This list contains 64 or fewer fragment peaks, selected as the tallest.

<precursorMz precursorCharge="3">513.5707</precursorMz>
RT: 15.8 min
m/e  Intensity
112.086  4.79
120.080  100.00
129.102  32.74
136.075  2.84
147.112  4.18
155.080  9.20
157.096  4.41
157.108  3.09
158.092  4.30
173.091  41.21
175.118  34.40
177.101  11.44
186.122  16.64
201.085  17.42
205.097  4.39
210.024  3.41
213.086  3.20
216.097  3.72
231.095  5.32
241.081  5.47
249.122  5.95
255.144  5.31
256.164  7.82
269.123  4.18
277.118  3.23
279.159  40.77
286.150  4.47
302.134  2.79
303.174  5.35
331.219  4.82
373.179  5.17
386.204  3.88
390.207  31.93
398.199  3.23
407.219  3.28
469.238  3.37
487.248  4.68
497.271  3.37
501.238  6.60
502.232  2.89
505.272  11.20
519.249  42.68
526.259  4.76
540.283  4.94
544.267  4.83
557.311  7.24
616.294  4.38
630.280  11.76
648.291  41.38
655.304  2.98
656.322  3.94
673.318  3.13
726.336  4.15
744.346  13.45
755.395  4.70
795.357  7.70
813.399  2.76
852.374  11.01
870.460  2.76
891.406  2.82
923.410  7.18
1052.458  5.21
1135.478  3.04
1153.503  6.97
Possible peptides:
#1 AEGKTEAGFEESQR (0.99)
PTMs: none
Molecular formula: C63H99N19O26
Monoisotopic mass: 1537.7009 Da
Precursor error: -6.9 ppm
Measured neutral mass: 1537.690 Da
Residues the ladder does not order: A1-E2, G3-K4
Explained peaks: 120.080 Imm-F, 519.249 y4, 648.291 y5, 173.091 a2, 175.118 y1, 390.207 y3, 201.085 b2, 186.122 int GK, 744.346 b8, 630.280 y5-H2O, 177.101 int GF-CO, 852.374 y7, 795.357 y6, 923.410 y8, 1153.503 y10, 501.238 y4-H2O, 249.122 int FE-CO, 303.174 y2, 231.095 int TE, 1052.458 y9, 373.179 y3-NH3, 112.086 Imm-R-NH3, 487.248 b5, 286.150 y2-NH3, 205.097 int GF, 616.294 b6, 158.092 y1-NH3, 726.336 b8-H2O, 386.204 b4, 216.097 int SQ, 469.238 b5-H2O, 277.118 int FE, 213.086 int TE-H2O, 157.108 y1-H2O, 891.406 b9, 302.134 int TEA

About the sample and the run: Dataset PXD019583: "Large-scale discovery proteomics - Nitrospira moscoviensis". In terms of species, the sample is from Nitrospira moscoviensis. Experimental condition: run type: fraction series; strain: M-1; genome: NZ_CP011801.1; material: cells; medium: NOB mineral salts medium with nitrite; setting: membrane bioreactor, steady state; extract: soluble protein fraction, high pH reversed-phase fractionated; fraction: high pH fraction 1. Cleaved with trypsin. Recorded on Q Exactive.